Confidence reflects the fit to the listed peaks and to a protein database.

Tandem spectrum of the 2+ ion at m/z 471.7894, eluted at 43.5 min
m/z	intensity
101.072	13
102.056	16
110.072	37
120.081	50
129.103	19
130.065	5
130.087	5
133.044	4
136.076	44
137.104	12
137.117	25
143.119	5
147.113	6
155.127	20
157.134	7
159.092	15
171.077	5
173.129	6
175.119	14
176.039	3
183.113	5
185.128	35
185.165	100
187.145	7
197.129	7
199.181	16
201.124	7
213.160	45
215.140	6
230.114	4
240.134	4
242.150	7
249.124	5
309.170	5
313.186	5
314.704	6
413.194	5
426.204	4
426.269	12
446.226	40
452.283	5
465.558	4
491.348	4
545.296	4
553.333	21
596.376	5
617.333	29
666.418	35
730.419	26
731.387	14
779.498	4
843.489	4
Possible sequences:
#1 VLLTM[+15.9949]IAR[+10.0083] (very strong)
Mods: oxidation on M5 and a heavy SILAC label on R8
Precursor mass error: +3.7 ppm
Share of listed intensity explained: 38%
Cleavages seen: 3 of 7
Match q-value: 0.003
Protein: Vesicle-trafficking protein SEC22b (SEC22B, O75396)
Identified fragments:
ion	m/z
y1	185.128
a2	185.165
b2	213.160
y5++	309.170
y4-CH4SO	452.283
y5-CH4SO	553.333
y5	617.333
y6-CH4SO	666.418
y6	730.419

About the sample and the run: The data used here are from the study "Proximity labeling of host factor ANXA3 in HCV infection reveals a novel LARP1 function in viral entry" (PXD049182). Recorded for this sample: organism: Homo sapiens; hepatitis C virus; strain: Huh7.5; material: cell lysate streptavidin pull-down; extract: biotinylated proteins, streptavidin enrichment, in-gel trypsin digest. The protease used was trypsin. Measured on Q Exactive (HCD).